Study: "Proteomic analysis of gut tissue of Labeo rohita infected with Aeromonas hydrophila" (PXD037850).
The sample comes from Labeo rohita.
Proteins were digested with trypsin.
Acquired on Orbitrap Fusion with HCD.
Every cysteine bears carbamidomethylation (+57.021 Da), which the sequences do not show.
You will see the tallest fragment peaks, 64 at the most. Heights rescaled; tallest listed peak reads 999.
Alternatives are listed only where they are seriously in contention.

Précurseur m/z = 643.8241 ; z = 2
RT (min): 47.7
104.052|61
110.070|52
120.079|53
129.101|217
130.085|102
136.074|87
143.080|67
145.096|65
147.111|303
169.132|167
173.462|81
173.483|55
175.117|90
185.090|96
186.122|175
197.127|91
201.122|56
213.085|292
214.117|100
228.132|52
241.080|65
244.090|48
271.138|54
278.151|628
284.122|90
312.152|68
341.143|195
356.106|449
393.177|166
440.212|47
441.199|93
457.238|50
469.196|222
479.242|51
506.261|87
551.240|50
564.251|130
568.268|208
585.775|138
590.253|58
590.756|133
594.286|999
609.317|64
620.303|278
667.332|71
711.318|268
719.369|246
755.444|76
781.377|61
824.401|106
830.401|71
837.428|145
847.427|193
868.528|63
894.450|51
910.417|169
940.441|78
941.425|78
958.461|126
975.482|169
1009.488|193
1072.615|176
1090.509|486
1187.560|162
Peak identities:
147.111 → y1 +K
278.151 → y2 +M
393.177 → y3 +D
506.261 → y4 +L
620.303 → y5 +N
719.369 → y6 +V
847.427 → y7 +Q
975.482 → y8 +Q
1090.509 → y9 +D
1187.560 → y10 +P
594.286 → y10^2+
197.127 → b2 +VP
312.152 → b3 +D
440.212 → b4 +Q
568.268 → b5 +Q
667.332 → b6 +V
781.377 → b7 +N
894.450 → b8 +L
1009.488 → b9 +D
129.101 → y1-H2O
130.085 → y1-NH3
830.401 → y7-NH3
958.461 → y8-NH3
479.242 → y8-H2O^2+
585.775 → y10-NH3^2+
551.240 → b5-NH3
169.132 → a2
185.090 → internal PD-CO
213.085 → internal PD
228.132 → internal QV
244.090 → internal DQ
341.143 → internal PDQ
469.196 → internal PDQQ
104.052 → immonium M
Interpretation: VPDQQVNLDMK (confidence 0.99)
Modifications: none
Backbone bonds with an ion: 10 of 10
Protein match: Transmembrane emp24 domain-containing 10 (ROHU_016364, A0A498NK70)
Residues: 107-117
Probable co-eluting peptide: NVGFIQLNRPK (2+, m/z 643.37): b2 214.117, b3 271.138, y6 755.444, y7 868.528, y9 1072.615